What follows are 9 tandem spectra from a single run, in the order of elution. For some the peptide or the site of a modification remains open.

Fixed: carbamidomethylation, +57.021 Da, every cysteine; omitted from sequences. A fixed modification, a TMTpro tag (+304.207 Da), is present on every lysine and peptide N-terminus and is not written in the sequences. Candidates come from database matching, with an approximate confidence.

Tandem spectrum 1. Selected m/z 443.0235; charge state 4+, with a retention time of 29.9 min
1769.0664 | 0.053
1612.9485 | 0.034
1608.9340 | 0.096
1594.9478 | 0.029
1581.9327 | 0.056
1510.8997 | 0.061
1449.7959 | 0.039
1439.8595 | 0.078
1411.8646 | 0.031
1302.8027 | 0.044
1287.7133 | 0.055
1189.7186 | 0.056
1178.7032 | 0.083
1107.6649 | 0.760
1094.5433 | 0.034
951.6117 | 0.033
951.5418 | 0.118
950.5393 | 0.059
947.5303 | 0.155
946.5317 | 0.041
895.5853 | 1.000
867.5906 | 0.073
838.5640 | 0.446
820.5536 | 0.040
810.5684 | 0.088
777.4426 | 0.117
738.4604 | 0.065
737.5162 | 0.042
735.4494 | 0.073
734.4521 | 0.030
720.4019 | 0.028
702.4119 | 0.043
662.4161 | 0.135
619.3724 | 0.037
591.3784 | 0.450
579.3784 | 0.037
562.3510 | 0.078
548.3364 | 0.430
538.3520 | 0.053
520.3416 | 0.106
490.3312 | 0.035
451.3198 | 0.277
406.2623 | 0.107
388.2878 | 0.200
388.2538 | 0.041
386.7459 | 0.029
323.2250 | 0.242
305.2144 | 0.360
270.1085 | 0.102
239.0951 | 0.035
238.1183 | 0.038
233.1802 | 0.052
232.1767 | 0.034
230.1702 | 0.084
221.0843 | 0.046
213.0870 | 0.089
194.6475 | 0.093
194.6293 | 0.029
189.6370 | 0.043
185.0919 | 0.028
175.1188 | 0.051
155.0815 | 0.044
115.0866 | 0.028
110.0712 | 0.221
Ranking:
#1 TKGPDAAS(-h2o)K (more likely than not, 80%)
Identified fragments: 155.0815 = int. GP, 185.0919 = int. PD-CO, 213.0870 = int. PD, 270.1085 = int. GPD, 305.2144 = whole tag, 406.2623 = b1, 451.3198 = y1, 490.3312 = int. KG, 520.3416 = y2, 591.3784 = y3, 662.4161 = y4, 702.4119 = int. KGPD, 777.4426 = y5, 810.5684 = a2, 820.5536 = b2-H2O, 838.5640 = b2, 867.5906 = a3, 895.5853 = b3, 1107.6649 = b5, 1178.7032 = b6, 1769.0664 = p

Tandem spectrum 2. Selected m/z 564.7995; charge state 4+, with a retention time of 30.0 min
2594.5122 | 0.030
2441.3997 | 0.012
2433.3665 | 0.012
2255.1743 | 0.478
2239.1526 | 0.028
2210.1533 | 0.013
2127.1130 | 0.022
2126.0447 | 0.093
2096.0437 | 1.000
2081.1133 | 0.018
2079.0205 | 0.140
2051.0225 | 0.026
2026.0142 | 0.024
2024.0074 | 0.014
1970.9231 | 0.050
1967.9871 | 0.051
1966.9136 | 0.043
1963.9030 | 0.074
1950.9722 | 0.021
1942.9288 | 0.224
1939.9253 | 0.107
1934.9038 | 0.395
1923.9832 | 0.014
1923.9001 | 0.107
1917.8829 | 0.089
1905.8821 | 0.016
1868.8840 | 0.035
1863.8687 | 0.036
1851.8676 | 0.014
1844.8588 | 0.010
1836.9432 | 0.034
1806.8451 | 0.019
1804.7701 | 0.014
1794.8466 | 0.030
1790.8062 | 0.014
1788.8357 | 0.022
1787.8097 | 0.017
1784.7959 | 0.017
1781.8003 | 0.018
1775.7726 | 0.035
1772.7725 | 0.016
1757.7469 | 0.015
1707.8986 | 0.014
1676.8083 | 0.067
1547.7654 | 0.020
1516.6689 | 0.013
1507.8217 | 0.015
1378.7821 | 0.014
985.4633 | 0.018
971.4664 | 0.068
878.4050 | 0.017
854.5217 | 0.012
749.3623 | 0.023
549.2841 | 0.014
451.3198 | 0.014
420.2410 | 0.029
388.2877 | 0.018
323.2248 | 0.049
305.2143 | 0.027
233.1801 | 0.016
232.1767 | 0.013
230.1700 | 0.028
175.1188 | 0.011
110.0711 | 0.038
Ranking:
#1 DEAEEKSEEKQ with a sodium ion in place of a proton (+21.982 Da) (unlocalised) (less likely, 30%)
Identified fragments: 305.2143 = whole tag, 420.2410 = b1, 549.2841 = b2, 749.3623 = b4, 878.4050 = b5, 1378.7821 = y6, 1507.8217 = y7, 1707.8986 = y9, 1836.9432 = y10

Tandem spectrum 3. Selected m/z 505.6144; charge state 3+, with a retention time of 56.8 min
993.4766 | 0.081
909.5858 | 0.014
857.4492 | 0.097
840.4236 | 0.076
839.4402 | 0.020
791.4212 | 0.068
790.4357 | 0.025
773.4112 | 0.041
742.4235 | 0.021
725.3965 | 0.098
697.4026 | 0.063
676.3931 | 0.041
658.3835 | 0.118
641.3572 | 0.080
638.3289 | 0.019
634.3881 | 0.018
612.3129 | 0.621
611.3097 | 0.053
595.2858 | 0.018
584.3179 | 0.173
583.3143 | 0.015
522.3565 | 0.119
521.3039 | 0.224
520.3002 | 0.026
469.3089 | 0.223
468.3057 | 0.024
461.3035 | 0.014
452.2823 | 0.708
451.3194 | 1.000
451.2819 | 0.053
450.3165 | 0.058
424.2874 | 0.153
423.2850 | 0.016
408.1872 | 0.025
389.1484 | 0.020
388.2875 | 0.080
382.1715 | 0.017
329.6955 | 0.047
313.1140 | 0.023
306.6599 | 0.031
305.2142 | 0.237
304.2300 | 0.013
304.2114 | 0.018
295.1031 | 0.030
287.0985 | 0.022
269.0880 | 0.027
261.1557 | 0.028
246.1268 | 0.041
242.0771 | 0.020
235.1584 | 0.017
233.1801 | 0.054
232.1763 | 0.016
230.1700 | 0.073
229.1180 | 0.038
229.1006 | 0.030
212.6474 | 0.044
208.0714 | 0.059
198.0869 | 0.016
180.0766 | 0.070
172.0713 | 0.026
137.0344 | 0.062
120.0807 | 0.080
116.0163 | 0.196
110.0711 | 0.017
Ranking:
#1 FCLD(-h2o)NGAK (about even, 40%)
Identified fragments: 120.0807 = imm(F), 172.0713 = int. NG, 269.0880 = int. D(-h2o)NG, 305.2142 = whole tag, 382.1715 = int. LD(-h2o)NG, 424.2874 = a1, 451.3194 = y1, 452.2823 = b1, 522.3565 = y2, 584.3179 = a2, 612.3129 = b2, 676.3931 = y4-NH3, 697.4026 = a3, 725.3965 = b3, 773.4112 = y5-NH3, 790.4357 = y5, 993.4766 = b6

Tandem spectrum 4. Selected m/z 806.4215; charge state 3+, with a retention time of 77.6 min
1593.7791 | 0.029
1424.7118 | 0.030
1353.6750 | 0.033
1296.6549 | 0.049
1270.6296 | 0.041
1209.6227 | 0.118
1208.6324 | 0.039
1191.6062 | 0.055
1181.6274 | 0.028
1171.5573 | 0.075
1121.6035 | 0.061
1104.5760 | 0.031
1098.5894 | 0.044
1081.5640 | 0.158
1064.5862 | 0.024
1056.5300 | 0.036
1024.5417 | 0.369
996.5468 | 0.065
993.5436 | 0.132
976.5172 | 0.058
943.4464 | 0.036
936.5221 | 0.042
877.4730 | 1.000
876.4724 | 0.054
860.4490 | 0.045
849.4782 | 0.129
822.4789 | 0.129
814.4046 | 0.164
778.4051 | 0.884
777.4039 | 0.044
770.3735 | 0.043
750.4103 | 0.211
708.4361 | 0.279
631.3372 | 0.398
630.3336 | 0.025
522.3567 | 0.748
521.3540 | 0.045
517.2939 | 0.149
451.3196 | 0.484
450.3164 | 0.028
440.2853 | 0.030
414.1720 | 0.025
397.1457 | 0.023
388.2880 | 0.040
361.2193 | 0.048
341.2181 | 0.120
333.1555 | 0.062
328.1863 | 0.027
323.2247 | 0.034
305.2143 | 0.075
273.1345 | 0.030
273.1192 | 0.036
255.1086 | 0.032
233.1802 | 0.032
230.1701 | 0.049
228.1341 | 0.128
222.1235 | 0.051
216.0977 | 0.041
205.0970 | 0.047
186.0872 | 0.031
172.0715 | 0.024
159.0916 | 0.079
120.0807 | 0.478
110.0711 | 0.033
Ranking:
#1 PDNFVFGQSGAGNNWAK (almost certain, 99%)
Bond coverage: 15 of 16
Identified fragments: 120.0807 = imm(F), 159.0916 = imm(W), 172.0715 = int. GN, 186.0872 = int. GQ, 205.0970 = int. FG, 216.0977 = int. QS, 255.1086 = int. GQS-H2O, 273.1192 = int. GQS, 305.2143 = whole tag, 333.1555 = int. FGQ, 451.3196 = y1, 517.2939 = b2, 522.3567 = y2, 631.3372 = b3, 708.4361 = y3, 750.4103 = a4, 778.4051 = b4, 822.4789 = y4, 849.4782 = a5, 860.4490 = b5-NH3, 877.4730 = b5, 936.5221 = y5, 976.5172 = y6-NH3, 993.5436 = y6, 996.5468 = a6, 1024.5417 = b6, 1064.5862 = y7, 1081.5640 = b7, 1104.5760 = y8-NH3, 1121.6035 = y8, 1181.6274 = a8, 1191.6062 = b8-H2O, 1208.6324 = y9, 1209.6227 = b8, 1296.6549 = b9, 1353.6750 = b10, 1424.7118 = b11

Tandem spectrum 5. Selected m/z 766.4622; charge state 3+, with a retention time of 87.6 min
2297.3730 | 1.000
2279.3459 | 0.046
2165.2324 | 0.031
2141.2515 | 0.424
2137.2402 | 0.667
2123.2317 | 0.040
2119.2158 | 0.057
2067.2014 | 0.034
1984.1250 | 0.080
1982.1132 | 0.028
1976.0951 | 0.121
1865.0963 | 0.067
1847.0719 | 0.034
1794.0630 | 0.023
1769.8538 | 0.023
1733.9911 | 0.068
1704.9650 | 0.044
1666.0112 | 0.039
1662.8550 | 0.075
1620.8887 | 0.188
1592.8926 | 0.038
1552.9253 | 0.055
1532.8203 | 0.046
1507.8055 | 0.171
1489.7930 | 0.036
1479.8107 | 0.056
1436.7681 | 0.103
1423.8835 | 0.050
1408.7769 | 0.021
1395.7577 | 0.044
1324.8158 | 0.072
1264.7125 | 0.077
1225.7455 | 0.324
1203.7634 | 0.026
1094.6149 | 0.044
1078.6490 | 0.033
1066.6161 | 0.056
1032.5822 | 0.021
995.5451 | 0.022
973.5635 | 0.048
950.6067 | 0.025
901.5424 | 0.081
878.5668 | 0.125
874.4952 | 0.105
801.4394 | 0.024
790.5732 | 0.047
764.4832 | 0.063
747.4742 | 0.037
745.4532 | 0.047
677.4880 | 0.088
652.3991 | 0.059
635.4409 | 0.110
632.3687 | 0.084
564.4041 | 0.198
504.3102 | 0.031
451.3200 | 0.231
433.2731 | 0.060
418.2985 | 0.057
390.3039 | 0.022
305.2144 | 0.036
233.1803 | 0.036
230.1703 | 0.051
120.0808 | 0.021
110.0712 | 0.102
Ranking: no peptide assigned

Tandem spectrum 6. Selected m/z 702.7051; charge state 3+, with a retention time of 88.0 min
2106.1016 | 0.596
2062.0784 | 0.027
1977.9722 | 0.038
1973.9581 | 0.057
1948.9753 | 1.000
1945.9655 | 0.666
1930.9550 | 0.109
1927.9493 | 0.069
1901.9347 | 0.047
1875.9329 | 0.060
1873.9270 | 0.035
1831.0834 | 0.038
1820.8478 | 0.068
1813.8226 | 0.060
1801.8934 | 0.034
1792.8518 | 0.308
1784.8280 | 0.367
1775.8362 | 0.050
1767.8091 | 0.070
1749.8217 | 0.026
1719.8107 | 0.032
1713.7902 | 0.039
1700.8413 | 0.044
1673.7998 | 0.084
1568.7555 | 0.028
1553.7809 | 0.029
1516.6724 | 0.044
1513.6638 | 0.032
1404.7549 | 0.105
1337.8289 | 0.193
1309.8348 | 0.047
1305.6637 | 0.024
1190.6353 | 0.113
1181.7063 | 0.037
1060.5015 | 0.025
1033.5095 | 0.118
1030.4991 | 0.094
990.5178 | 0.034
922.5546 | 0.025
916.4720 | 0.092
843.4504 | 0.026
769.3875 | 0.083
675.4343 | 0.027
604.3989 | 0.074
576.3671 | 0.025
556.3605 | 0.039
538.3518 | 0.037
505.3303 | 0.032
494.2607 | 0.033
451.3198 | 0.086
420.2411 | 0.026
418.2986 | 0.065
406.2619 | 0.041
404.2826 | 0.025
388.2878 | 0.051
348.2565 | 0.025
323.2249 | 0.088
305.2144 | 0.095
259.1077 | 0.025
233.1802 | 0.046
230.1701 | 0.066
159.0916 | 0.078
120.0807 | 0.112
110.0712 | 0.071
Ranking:
#1 TFTFDTVFGPESK plus a sodium ion in place of a proton (+21.982 Da), site not determined (about even, 40%)
Identified fragments: 120.0807 = imm(F), 305.2144 = whole tag, 406.2619 = b1, 451.3198 = y1, 538.3518 = y2, 843.4504 = y5, 916.4720 = b5, 990.5178 = y6, 1190.6353 = y8, 1305.6637 = y9, 1553.7809 = y11, 1568.7555 = b11, 1700.8413 = y12, 2106.1016 = p

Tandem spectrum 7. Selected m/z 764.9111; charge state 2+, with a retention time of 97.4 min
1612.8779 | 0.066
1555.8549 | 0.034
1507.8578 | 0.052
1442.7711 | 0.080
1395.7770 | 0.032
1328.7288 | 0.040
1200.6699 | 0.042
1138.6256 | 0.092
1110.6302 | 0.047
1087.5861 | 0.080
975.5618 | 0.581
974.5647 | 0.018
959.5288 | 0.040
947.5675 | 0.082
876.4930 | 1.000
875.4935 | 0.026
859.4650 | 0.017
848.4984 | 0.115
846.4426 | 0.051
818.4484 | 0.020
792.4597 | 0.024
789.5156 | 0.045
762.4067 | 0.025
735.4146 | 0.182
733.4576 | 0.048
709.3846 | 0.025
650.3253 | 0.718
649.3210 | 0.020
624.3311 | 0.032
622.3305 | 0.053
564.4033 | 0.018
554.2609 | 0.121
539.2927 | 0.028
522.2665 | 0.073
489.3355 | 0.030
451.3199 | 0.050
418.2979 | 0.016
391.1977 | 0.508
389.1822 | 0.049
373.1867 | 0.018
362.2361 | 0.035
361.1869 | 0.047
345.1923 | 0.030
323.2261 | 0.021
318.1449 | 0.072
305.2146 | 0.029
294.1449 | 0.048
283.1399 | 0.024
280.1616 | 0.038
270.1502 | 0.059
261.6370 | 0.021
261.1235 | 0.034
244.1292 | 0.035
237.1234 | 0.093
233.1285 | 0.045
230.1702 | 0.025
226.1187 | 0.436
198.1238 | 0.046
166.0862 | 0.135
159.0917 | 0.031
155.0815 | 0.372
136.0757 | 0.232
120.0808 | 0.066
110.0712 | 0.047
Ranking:
#1 GCQLLVYPGAF (almost certain, 99%)
Bond coverage: 9 of 10
Termini: one end was not made by the enzyme
Identified fragments: 120.0808 = imm(F), 136.0757 = imm(Y), 155.0815 = int. PG, 166.0862 = y1, 226.1187 = int. PGA, 233.1285 = int. YP-CO, 237.1234 = y2, 261.1235 = int. YP, 294.1449 = y3, 305.2146 = whole tag, 318.1449 = int. YPG, 362.2361 = b1, 373.1867 = y4-H2O, 389.1822 = int. YPGA, 391.1977 = y4, 522.2665 = b2, 554.2609 = y5, 622.3305 = a3, 650.3253 = b3, 848.4984 = a5, 859.4650 = b5-NH3, 876.4930 = b5, 947.5675 = a6, 975.5618 = b6, 1110.6302 = a7, 1138.6256 = b7

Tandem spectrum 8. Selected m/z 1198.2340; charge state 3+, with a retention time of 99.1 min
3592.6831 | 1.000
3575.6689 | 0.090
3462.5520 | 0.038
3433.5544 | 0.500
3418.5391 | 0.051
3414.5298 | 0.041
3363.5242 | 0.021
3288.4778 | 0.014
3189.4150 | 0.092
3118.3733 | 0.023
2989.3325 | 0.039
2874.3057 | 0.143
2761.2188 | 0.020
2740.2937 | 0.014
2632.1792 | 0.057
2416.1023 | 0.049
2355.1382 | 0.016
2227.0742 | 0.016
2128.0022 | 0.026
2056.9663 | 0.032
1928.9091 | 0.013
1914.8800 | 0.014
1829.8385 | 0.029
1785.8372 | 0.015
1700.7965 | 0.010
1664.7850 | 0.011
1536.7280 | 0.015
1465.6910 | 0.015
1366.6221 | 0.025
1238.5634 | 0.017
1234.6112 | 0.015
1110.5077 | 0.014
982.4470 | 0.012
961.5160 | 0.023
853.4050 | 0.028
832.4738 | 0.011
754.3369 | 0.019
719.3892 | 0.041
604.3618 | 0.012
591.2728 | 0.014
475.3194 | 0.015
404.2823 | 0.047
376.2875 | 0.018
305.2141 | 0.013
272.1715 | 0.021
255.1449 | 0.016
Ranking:
#1 VAEDLESEGLMAEEVQAVQQQEVYGMMPR with a sodium ion in place of a proton (+21.982 Da); the site is not settled (highly likely, 90%)
Identified fragments: 255.1449 = y2-NH3, 272.1715 = y2, 305.2141 = whole tag, 376.2875 = a1, 404.2823 = b1, 475.3194 = b2, 591.2728 = y5, 604.3618 = b3, 719.3892 = b4, 754.3369 = y6, 832.4738 = b5, 853.4050 = y7, 961.5160 = b6, 982.4470 = y8, 1110.5077 = y9, 1234.6112 = b9, 1238.5634 = y10, 1366.6221 = y11, 1465.6910 = y12, 1536.7280 = y13, 1664.7850 = y14, 1829.8385 = b14, 1914.8800 = y16, 1928.9091 = b15, 2056.9663 = b16, 2128.0022 = b17, 2227.0742 = b18, 2355.1382 = b19, 2416.1023 = y21, 2632.1792 = y23, 2740.2937 = b22, 2761.2188 = y24, 2874.3057 = y25, 2989.3325 = y26, 3118.3733 = y27, 3189.4150 = y28, 3592.6831 = p

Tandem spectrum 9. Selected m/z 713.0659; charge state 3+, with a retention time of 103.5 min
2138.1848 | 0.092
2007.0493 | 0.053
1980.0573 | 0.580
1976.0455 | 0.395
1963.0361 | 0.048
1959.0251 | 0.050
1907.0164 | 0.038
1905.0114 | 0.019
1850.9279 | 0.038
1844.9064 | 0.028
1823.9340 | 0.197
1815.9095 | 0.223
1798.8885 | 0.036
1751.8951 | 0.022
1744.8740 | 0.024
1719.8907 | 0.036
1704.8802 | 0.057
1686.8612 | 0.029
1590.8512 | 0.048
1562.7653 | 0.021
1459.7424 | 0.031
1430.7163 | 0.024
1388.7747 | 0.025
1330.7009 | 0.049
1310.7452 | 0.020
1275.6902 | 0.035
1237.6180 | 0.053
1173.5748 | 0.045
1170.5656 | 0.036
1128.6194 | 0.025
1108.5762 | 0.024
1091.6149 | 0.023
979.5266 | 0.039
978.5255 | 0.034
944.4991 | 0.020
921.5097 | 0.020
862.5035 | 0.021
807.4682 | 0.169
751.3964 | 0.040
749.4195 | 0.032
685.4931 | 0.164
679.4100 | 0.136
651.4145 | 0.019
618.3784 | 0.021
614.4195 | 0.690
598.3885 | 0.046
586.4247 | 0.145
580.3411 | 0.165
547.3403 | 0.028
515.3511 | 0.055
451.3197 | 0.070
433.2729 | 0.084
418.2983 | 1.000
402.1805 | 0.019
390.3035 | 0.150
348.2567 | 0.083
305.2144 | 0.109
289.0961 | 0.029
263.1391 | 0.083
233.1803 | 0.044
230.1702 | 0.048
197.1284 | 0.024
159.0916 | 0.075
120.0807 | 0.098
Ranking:
#1 LEAMLFAIDEINK + a sodium ion in place of a proton (+21.982 Da) (site open) (highly likely, 90%)
Identified fragments: 120.0807 = imm(F), 305.2144 = whole tag, 390.3035 = a1, 418.2983 = b1, 451.3197 = y1, 547.3403 = b2, 618.3784 = b3, 749.4195 = b4, 862.5035 = b5, 944.4991 = y5, 1128.6194 = y7, 1275.6902 = y8, 1388.7747 = y9, 1459.7424 = b10, 1590.8512 = y11, 1686.8612 = b12, 1719.8907 = y12

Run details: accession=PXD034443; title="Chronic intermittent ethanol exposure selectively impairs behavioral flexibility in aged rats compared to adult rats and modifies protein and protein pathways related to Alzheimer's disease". Material from Rattus norvegicus was analysed. Experimental condition: material: hippocampus; time: aged (70 weeks old at start); tmt mix: ethanol gavage and water gavage rats; fraction: 10. Peptides were produced with trypsin as the protease. Mass spectrometer used: Q Exactive HF.